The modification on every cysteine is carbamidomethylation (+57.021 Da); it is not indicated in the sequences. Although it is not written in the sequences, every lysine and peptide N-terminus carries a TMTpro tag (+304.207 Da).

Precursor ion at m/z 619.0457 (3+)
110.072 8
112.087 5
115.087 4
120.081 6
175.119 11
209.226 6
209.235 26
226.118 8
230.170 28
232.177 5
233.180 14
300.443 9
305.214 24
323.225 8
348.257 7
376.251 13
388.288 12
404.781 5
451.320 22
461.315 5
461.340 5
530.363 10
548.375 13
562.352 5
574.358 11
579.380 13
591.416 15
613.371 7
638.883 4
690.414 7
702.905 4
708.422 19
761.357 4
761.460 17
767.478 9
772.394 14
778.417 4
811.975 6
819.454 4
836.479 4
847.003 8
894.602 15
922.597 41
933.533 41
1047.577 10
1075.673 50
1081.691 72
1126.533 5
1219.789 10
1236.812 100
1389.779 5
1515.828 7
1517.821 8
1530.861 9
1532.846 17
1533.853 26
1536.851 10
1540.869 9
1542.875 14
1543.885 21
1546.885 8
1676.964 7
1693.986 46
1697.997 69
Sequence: AKNPQEQK
Probability correct: 99%
PTMs: only the fixed ones
Monoisotopic mass: 1854.1145 Da
Precursor error: +0.4 ppm
Share of listed intensity explained: 25%
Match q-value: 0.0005
Observed mass: 1854.115 Da
Order taken from the database: none
Labelled peaks:
305.21  whole tag
348.26  a1+
376.25  b1+
404.78  b2++
451.32  y1+
562.35  y2-NH3+
574.36  b5++
579.38  y2+
613.37  prec-NH3+++
638.88  b6++
690.41  y3-H2O+
702.91  b7++
708.42  y3+
819.45  y4-NH3+
836.48  y4+
894.60  a3+
922.60  b3+
933.53  y5+
1047.58  y6+

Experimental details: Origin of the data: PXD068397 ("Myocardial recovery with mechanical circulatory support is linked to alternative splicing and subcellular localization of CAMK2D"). Species of origin: Homo sapiens. Digestion enzyme: trypsin. Acquired on Q Exactive HF-X. The software merged each recognised isotope cluster into one peak at charge 1.